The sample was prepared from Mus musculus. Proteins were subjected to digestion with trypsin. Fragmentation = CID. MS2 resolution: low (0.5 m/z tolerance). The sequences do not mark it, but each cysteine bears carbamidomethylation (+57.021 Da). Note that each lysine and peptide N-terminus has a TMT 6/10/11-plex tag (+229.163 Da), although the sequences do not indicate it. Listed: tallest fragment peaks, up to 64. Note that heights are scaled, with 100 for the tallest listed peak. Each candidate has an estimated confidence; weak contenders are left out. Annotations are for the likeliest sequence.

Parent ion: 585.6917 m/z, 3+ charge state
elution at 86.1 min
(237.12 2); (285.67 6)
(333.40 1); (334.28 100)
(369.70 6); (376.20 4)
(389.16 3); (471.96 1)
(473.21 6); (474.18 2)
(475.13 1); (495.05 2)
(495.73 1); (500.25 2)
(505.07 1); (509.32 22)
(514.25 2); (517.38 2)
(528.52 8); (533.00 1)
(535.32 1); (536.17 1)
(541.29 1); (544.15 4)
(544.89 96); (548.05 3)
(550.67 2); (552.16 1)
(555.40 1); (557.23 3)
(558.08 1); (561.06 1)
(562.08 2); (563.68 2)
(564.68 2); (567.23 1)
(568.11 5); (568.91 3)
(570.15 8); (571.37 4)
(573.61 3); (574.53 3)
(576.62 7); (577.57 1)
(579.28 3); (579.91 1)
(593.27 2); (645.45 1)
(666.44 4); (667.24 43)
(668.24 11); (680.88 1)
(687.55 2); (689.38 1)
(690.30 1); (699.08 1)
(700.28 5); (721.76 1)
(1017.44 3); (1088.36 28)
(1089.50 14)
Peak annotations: 237.12 y2++; 285.67 y3++; 334.28 y4++; 369.70 y5++; 376.20 y1; 473.21 y2; 474.18 y2 iso1; 500.25 b7-H2O++; 509.32 b7++; 528.52 y8++; 544.89 b8++; 570.15 y3; 593.27 b9++; 667.24 y4; 668.24 y4 iso1; 700.28 b4; 1017.44 b7; 1088.36 b8; 1089.50 b8 iso1
Rank 1: LFPLPGYAPPPK
Certainty: 0.99
PTMs: only the fixed ones
Molecular formula: C82[13C]8H137N15[15N]2O18
Monoisotopic mass: 1754.0537 Da
Explained intensity: 81%
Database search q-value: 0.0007
Organism: Mus musculus
Precursor neutral mass: 1754.053 Da
Residues whose order the peaks leave open: L1-L4, P5-Y7